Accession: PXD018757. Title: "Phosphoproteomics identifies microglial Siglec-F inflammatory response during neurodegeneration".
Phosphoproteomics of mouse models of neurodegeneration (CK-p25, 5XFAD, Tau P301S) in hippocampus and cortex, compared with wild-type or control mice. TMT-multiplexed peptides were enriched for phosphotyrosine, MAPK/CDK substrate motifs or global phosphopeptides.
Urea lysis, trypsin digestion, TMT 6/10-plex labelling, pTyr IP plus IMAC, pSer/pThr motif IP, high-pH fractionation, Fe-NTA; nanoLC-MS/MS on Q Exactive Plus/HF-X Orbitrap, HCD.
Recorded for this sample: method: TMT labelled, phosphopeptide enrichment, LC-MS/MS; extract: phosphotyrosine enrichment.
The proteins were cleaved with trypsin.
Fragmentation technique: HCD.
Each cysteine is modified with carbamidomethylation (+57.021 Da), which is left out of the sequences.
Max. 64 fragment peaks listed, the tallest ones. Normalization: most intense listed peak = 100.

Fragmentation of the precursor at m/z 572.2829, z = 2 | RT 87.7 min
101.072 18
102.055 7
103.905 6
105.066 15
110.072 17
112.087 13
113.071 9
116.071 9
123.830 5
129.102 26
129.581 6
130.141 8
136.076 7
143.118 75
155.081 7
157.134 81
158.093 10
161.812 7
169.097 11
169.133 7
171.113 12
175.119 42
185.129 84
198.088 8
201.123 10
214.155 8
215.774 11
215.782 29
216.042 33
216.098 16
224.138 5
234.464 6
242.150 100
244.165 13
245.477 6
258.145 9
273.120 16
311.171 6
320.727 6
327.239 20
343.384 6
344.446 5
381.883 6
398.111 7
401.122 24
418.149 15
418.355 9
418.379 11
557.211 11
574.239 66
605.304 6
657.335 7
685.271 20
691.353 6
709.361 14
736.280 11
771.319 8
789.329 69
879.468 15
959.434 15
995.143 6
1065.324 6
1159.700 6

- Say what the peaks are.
  101.07,Imm-Q
112.09,Imm-R-NH3
136.08,Imm-Y
143.12,int(GI-CO)
157.13,a2
158.09,y1-NH3
171.11,int(GI)
175.12,y1
185.13,b2
198.09,int(SQ-H2O)
201.12,int(IS)
214.16,a3
216.04,Imm-Y(ph)
216.10,int(SQ)
224.14,b3-H2O
242.15,b3
258.15,int(GIS)
273.12,int(SQG)
401.12,y2-NH3
418.15,y2
557.21,y4-NH3
574.24,y4
685.27,y5-NH3
771.32,y6-H2O
789.33,y6
959.43,y8

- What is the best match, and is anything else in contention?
  LAGISQGVY[Phospho]R, confident

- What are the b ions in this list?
  b2 and b3.